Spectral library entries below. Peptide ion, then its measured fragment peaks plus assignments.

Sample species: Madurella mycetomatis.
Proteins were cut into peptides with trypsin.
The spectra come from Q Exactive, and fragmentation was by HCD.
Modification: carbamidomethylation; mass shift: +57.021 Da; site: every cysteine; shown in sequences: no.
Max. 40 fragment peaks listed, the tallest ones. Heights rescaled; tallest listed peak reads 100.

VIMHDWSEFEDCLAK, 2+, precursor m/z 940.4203
147.113: 49 = y1
151.539: 15
169.134: 34
185.165: 91 = a2
191.620: 20
201.123: 20 = y2-NH3
213.087: 39
213.159: 49 = b2
218.150: 34 = y2
241.111: 29 = int. MH-CO
249.123: 35 = int. EF-CO
252.079: 28
253.093: 93 = int. HD
254.930: 20
266.148: 25
269.106: 72 = int. MH
277.117: 39 = int. EF
331.233: 26 = y3
353.182: 29
384.133: 100 = int. MHD
410.559: 28
481.263: 26 = b4
491.262: 55 = y4
529.273: 38
596.283: 95 = b5
606.298: 62 = y5
782.366: 34 = b6
882.407: 29 = y7
998.450: 48 = b8
1099.458: 41
1152.504: 38
1224.601: 43
1300.853: 36
Confidence: 99%

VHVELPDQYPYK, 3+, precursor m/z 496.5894
147.113: 23 = y1
158.092: 11
159.092: 15
166.062: 20
173.129: 62
175.119: 23
185.165: 68
201.123: 40
209.140: 14 = a2
213.087: 19
213.160: 18
220.108: 16
226.119: 32
229.119: 12
233.128: 42 = b4 2+
237.134: 100 = b2
244.129: 22
245.125: 9
261.123: 25
310.176: 30 = y2
336.202: 47 = b3
341.145: 12 = int. PDQ
348.168: 12 = int. HVE-H2O
363.199: 9
366.177: 13 = int. HVE
383.192: 25
394.173: 14
407.229: 54 = y3
434.236: 39
465.244: 47 = b4
479.261: 16 = int. HVEL
547.320: 49
570.295: 16 = y4
578.328: 34 = b5
646.390: 26
681.327: 13 = y5-NH3
760.429: 68
831.468: 93
959.561: 17
1074.586: 27
Confidence: 99%

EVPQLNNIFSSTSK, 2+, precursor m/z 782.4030
147.113: 9 = y1
183.113: 21
198.124: 26 = int. PQ-CO
200.140: 11 = int. LN-CO
201.123: 44 = a2
226.118: 100 = int. PQ
228.134: 12 = int. LN
229.093: 11 = int. NN
229.118: 8 = b2
234.145: 21 = y2
335.193: 14 = y3
339.202: 22 = int. PQL
342.177: 24 = int. LNN
389.148: 10
413.182: 9
422.224: 23 = y4
453.244: 10 = int. PQLN
491.249: 7 = y5-H2O
509.257: 41 = y5
522.267: 9
550.262: 18
566.294: 9
567.290: 14 = int. PQLNN
604.341: 8
611.319: 8
656.325: 63 = y6
663.348: 9 = b6-H2O
668.351: 11 = y12 2+
680.375: 12 = int. PQLNNI
699.415: 30
769.410: 17 = y7
883.451: 17 = y8
980.477: 8 = y9-NH3
997.493: 35 = y9
1053.570: 17
1110.578: 49 = y10
1221.617: 12 = y11-NH3
1222.602: 7
1238.634: 8 = y11
1335.689: 9 = y12
Confidence: 99%

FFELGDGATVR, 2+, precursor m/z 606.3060
143.118: 10
159.092: 13
173.128: 8 = int. TV-CO
175.119: 37 = y1
183.149: 18
197.128: 8
201.124: 9 = int. TV
211.143: 16
215.139: 9
225.043: 9
229.117: 7
239.095: 10
249.123: 11 = int. FE-CO
267.149: 100 = a2
271.175: 7
277.118: 19 = int. FE
288.203: 15
295.144: 40 = b2
352.196: 7
358.207: 9 = y3-NH3
369.225: 9
417.244: 7
503.293: 83 = y5
516.313: 11
570.302: 8
571.301: 9
618.322: 12 = y6
631.339: 11
675.342: 70 = y7
683.385: 11
684.385: 11
760.385: 8
788.425: 48 = y8
814.421: 10
815.423: 20
899.454: 13 = y9-H2O
917.468: 55 = y9
928.510: 10
1025.552: 10
1064.530: 10 = y10
Confidence: 99%